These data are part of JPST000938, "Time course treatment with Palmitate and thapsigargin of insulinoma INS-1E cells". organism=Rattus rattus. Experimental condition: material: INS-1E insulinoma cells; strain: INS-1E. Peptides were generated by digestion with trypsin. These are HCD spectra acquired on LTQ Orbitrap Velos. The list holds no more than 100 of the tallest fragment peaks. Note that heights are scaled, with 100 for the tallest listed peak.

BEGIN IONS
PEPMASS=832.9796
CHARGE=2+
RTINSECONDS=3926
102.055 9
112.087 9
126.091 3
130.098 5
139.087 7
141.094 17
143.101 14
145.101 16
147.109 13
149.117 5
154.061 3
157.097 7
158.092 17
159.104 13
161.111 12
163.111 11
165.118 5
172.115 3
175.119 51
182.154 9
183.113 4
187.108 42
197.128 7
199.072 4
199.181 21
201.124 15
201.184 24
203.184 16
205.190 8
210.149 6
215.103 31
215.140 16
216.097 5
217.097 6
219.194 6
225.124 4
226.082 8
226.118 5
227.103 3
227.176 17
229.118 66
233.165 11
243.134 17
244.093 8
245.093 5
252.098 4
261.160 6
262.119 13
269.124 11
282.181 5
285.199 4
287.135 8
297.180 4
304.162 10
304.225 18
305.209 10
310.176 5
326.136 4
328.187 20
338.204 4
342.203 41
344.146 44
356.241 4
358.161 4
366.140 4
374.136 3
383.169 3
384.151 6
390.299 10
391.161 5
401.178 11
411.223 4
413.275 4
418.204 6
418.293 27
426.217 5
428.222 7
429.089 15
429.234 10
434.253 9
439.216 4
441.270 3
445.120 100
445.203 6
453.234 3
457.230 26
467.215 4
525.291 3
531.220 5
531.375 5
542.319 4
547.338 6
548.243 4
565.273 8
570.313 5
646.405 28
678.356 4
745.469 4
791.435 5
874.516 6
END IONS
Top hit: [iTRAQ8plex]-ILDVEIIFNER (99%)
Modifications: an iTRAQ 8-plex tag on the N-terminus; Molecular formula: C69[13C]7H125N18[15N]O22; Precursor error: -0.3 ppm; Observed mass: 1663.945 Da; Order not shown by the fragments: none
Fragment assignments: y1 (175.119), y2 (304.162), y3 (418.204), y4 (565.273), y5 (678.356), y6 (791.435), b1 (418.293), b2 (531.375), b3 (646.405), b4 (745.469), b5 (874.516), y1-NH3 (158.092), y2-NH3 (287.135), y3-NH3 (401.178), y4-NH3 (548.243), a1 (390.299), immonium E (102.055), immonium R-NH3 (112.087), intact tag (305.209)